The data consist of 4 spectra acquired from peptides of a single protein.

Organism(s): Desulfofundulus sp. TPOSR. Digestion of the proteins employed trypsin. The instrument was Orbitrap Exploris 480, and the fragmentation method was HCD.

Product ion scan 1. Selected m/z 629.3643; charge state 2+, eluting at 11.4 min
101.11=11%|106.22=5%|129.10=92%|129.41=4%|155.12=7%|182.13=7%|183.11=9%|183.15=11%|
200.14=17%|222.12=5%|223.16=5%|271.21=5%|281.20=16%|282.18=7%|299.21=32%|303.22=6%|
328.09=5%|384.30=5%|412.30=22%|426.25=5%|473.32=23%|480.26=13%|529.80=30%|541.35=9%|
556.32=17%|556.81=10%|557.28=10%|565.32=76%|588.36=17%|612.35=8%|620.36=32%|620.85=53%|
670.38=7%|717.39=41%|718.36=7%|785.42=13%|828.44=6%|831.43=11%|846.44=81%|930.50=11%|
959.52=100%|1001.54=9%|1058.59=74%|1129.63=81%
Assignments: 101.11 (a_1), 129.10 (y_1-18), 182.13 (b_2-18), 183.11 (b_2-17), 200.14 (b_2), 271.21 (a_3), 281.20 (b_3-18), 282.18 (b_3-17), 299.21 (b_3), 303.22 (y_2), 384.30 (a_4), 412.30 (b_4), 473.32 (y_4), 480.26 (y_8(2+)), 529.80 (y_9(2+)), 556.32 (b_10(2+)), 556.81 (y_10-17(2+)), 565.32 (y_10(2+)), 588.36 (y_5), 620.36 (prec-18(2+)), 620.85 (prec-17(2+)), 670.38 (b_6), 717.39 (y_6), 785.42 (b_7), 846.44 (y_7), 959.52 (y_8), 1058.59 (y_9), 1129.63 (y_10)
Shortlist:
1. KAVLEEDAVRK	very strong

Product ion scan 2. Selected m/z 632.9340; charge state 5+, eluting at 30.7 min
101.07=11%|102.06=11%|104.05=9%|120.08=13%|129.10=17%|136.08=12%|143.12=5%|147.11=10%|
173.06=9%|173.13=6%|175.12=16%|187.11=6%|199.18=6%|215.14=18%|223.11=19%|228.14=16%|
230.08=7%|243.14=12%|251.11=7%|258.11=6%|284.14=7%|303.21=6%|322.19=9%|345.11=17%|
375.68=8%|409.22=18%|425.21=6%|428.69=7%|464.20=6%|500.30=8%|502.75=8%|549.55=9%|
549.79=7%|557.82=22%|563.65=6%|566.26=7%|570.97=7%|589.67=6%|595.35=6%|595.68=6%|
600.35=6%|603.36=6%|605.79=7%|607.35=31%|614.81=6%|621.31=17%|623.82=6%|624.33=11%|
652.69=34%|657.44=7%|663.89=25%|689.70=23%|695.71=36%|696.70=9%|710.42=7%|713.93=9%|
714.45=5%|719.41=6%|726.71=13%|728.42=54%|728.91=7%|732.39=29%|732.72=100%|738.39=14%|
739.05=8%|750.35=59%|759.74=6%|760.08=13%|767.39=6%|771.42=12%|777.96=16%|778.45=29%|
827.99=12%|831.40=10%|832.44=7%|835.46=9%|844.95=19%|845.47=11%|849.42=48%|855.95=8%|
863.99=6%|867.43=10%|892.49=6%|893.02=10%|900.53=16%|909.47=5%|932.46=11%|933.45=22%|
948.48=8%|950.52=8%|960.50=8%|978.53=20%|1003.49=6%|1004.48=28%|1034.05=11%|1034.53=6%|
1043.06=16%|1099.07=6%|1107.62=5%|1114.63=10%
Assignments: 101.07 (imm(Q)), 102.06 (imm(E)), 175.12 (y_1), 303.21 (y_2), 375.68 (b_7(2+)), 409.22 (b_4), 425.21 (b_8(2+)), 600.35 (y_10(2+)), 621.31 (b_6), 652.69 (y_17(3+)), 695.71 (y_18(3+)), 713.93 (y_12(2+)), 738.39 (y_19(3+)), 750.35 (b_7), 771.42 (y_20(3+)), 778.45 (y_13(2+)), 827.99 (y_14(2+)), 831.40 (b_8-18), 849.42 (b_8), 948.48 (b_9), 978.53 (y_17(2+)), 1034.05 (y_18-18(2+)), 1034.53 (y_18-17(2+)), 1043.06 (y_18(2+))
Shortlist:
1. HVATPDEVVQEGDEVEVKVLNVDRAEKR	very strong
Apparently also in the isolation window: DGGDVELVDVGADGVVKVR (3+), giving 173.06 (b_2), 230.08 (b_3), 345.11 (b_4), 657.44 (y_6), 900.53 (y_9), 1114.63 (y_11)

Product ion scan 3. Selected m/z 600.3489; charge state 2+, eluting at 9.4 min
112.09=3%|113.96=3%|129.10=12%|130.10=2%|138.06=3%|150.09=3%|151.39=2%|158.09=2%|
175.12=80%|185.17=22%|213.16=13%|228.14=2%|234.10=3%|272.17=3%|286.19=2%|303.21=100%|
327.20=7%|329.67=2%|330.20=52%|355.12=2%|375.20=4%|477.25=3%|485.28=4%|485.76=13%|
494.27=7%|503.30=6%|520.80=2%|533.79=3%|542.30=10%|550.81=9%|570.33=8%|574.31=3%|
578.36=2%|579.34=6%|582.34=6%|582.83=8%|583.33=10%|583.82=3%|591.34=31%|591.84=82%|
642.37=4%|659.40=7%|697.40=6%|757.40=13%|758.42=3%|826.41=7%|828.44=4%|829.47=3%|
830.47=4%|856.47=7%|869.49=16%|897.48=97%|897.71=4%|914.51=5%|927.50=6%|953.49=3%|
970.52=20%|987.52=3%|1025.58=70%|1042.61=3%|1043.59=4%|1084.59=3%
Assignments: 112.09 (imm(R-17)), 158.09 (y_1-17), 175.12 (y_1), 185.17 (a_2), 213.16 (b_2), 228.14 (int LN), 286.19 (y_2-17), 303.21 (y_2), 327.20 (b_3), 330.20 (y_5(2+)), 485.28 (y_4-18), 485.76 (y_8-17(2+)), 494.27 (y_8(2+)), 503.30 (y_4), 542.30 (y_9-17(2+)), 550.81 (y_9(2+)), 591.34 (prec-18(2+)), 591.84 (prec-17(2+)), 642.37 (y_5-17), 659.40 (y_5), 697.40 (b_6), 757.40 (y_6-17), 856.47 (y_7-17), 869.49 (a_8), 897.48 (b_8), 970.52 (y_8-17), 1025.58 (b_9)
Shortlist:
1. VLNVDRAEKR	very strong

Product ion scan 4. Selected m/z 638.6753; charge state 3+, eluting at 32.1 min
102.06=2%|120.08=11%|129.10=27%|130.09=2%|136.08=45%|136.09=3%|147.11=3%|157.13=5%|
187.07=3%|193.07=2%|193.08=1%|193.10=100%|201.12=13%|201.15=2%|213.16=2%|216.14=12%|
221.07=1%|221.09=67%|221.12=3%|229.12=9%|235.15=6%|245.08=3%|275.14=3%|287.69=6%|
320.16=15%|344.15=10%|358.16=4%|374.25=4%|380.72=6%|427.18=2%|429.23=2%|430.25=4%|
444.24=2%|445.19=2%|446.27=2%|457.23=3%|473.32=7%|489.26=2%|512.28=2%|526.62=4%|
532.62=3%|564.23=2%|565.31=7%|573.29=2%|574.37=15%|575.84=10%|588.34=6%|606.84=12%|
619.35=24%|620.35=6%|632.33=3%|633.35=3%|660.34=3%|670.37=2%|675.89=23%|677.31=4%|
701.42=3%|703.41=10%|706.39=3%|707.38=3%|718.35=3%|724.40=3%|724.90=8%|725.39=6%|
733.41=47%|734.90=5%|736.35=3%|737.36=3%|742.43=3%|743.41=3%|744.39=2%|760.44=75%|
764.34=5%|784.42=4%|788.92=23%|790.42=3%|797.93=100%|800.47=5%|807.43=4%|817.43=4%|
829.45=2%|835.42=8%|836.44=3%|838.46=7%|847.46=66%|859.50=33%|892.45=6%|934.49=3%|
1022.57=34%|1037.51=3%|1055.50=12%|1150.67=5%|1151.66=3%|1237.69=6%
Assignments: 102.06 (imm(E)), 129.10 (y_1-18), 130.09 (y_1-17), 136.08 (imm(Y)), 147.11 (y_1), 187.07 (int GE), 193.10 (a_2), 201.12 (y_2-17), 216.14 (int SK), 221.09 (b_2), 229.12 (int VE), 245.08 (int ED), 287.69 (y_5(2+)), 320.16 (b_3), 344.15 (int VED), 358.16 (int EDL), 374.25 (y_3), 380.72 (y_7(2+)), 430.25 (y_8(2+)), 444.24 (int DLSK), 457.23 (int VEDL), 473.32 (y_4), 564.23 (b_5), 565.31 (y_15(3+)), 574.37 (y_5), 575.84 (y_10(2+)), 619.35 (y_11(2+)), 675.89 (y_12(2+)), 677.31 (b_6), 703.41 (y_6), 724.40 (y_13-18(2+)), 724.90 (y_13-17(2+)), 733.41 (y_13(2+)), 736.35 (a_7), 742.43 (y_7-18), 743.41 (y_7-17), 760.44 (y_7), 764.34 (b_7), 788.92 (y_14-18(2+)), 797.93 (y_14(2+)), 838.46 (y_15-18(2+)), 847.46 (y_15(2+)), 859.50 (y_8), 892.45 (b_8), 1022.57 (y_9), 1037.51 (b_9-18), 1055.50 (b_9), 1150.67 (y_10), 1237.69 (y_11)
Shortlist:
1. GYVEDLSKYVGETVRAK	very strong

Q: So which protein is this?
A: 4-hydroxy-3-methylbut-2-enyl diphosphate reductase (ispH, A0A1M6HHQ0, Desulfofundulus thermosubterraneus).

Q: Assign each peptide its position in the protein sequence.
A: GYVEDLSKYVGETVRAK (465-481), KAVLEEDAVRK (497-507), HVATPDEVVQEGDEVEVKVLNVDRAEKR (639-666), VLNVDRAEKR (657-666).

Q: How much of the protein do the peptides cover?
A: They cover 8% of the protein, 56 of its 709 residues.